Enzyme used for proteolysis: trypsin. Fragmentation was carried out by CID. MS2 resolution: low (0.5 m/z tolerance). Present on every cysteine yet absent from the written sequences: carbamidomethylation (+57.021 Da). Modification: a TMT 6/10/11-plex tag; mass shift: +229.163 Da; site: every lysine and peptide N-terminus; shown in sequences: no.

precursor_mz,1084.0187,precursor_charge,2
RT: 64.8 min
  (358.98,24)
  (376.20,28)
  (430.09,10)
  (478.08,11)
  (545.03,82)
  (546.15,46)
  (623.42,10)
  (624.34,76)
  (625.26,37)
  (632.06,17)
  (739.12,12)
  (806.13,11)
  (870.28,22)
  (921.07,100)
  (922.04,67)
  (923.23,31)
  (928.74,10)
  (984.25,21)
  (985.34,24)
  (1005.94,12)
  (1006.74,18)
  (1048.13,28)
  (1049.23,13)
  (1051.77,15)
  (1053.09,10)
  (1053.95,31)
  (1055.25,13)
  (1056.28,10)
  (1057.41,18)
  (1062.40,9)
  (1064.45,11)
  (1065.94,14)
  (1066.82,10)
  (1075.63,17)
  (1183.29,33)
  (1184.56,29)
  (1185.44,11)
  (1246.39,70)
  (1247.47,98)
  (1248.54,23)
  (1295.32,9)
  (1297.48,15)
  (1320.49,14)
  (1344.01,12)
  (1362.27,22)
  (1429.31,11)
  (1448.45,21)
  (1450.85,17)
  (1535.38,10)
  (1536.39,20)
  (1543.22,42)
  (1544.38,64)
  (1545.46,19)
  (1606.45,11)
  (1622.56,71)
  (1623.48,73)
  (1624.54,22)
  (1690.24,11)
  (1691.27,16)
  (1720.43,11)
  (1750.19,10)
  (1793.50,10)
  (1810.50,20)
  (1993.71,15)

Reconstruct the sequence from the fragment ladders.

Charge 2+ and m/z 1084.0187 put the neutral mass of the precursor at 2166.023 Da.

y series from the C-terminal end, starting value H2O + H+ (19.018):
y1 376.20: +357.18 = K(+229.16)
y3 624.34: +248.14 = maybe F + T, or M(+15.99) + T; order not shown
y4 739.12: +114.78 = D
y5 870.28: +131.16 = M
y6 984.25: +113.97 = N
y8 1246.39: +262.14 = maybe D + F, or D + M(+15.99), or M + M, or V + Y; order not shown
y10 1448.45: +202.06 = maybe A + M, or D + S, or T + T; order not shown
y11 1535.38: +86.93 = S
y12 1622.56: +87.18 = S
The last y ion falls 544.47 short of MH+, which corresponds to maybe E + W, after taking off the terminal +229.16; order not shown

b series, N-terminal residue first, counted from a proton (1.007):
b1 358.98: +357.97 = E with the terminal +229.16
b2 430.09: +71.11 = A
b3 545.03: +114.94 = D
b4 632.06: +87.03 = S
b6 806.13: +174.07 = perhaps S + S
b7 921.07: +114.94 = D
b9 1183.29: +262.22 = maybe D + F, or D + M(+15.99), or M + M, or V + Y; order not shown
b10 1297.48: +114.19 = N

Joining the ladders at b 806.13 and y 1448.45: 86.54 = S

Partial sequence: EADSSSD(262.22 Da)NMD(248.14 Da)K.

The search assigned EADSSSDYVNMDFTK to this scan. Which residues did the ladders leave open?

Gap 262.22 -> YV (262.132)
Gap 248.14 -> FT (248.116)
Peptide mass: 2166.019 Da (calculated).

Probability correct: 99%
What each peak is:
358.98: b1
376.20: y1
430.09: b2
545.03: b3
624.34: y3
625.26: y3 M+1
632.06: b4
739.12: y4
806.13: b6
870.28: y5
921.07: b7
922.04: b7 M+1
984.25: y6
1183.29: b9
1246.39: y8
1297.48: b10
1448.45: y10
1535.38: y11
1622.56: y12
1623.48: y12 M+1